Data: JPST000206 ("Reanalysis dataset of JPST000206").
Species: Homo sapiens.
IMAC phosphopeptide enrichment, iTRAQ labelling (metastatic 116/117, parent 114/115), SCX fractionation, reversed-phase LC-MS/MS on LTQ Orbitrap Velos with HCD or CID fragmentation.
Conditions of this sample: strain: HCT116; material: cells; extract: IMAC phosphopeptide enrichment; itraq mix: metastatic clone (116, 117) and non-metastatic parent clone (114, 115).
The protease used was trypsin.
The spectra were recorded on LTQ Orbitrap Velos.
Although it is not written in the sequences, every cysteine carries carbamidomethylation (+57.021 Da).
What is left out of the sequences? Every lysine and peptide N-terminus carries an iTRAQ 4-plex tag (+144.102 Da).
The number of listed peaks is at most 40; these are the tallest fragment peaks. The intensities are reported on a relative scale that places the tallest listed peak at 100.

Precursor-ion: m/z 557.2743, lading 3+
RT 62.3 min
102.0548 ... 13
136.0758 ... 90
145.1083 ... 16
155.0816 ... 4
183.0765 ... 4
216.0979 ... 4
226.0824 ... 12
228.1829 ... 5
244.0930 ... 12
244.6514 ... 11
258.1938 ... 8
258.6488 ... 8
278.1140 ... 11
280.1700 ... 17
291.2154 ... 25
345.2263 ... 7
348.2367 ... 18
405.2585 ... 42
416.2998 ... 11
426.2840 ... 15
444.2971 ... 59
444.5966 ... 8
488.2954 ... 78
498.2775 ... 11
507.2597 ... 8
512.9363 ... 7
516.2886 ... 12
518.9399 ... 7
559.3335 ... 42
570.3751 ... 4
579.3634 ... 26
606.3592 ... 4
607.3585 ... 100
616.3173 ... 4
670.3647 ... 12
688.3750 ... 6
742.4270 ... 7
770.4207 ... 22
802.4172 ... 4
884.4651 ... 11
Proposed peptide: ISVYYNEAT(+79.97)GGK, high, 99%
Elemental formula: C66[13C]6H113N16[15N]2O25P | Error: +0.4 ppm | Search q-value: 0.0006 | From protein: Tubulin beta chain (TUBB, P07437) | Protein's organism: Homo sapiens | Precursor neutral mass: 1668.801 Da | Residues the ladder does not order: E7-T9
Fragment assignments:
102.0548 ... 13 imm(E)
136.0758 ... 90 imm(Y)
145.1083 ... 16 intact tag
155.0816 ... 4 ?
183.0765 ... 4 ?
216.0979 ... 4 internal NE-CO
226.0824 ... 12 internal NE-H2O
228.1829 ... 5 ?
244.0930 ... 12 internal NE
244.6514 ... 11 y4-H3PO4²⁺
258.1938 ... 8 b1
258.6488 ... 8 ?
278.1140 ... 11 internal YN
280.1700 ... 17 y5-H3PO4²⁺
291.2154 ... 25 y1
345.2263 ... 7 b2
348.2367 ... 18 y2
405.2585 ... 42 y3
416.2998 ... 11 a3
426.2840 ... 15 b3-H2O
444.2971 ... 59 b3
444.5966 ... 8 ?
488.2954 ... 78 y4-H3PO4
498.2775 ... 11 ?
507.2597 ... 8 ?
512.9363 ... 7 ?
516.2886 ... 12 ?
518.9399 ... 7 ?
559.3335 ... 42 y5-H3PO4
570.3751 ... 4 ?
579.3634 ... 26 a4
606.3592 ... 4 ?
607.3585 ... 100 b4
616.3173 ... 4 ?
670.3647 ... 12 ?
688.3750 ... 6 y6-H3PO4
742.4270 ... 7 a5
770.4207 ... 22 b5
802.4172 ... 4 y7-H3PO4
884.4651 ... 11 b6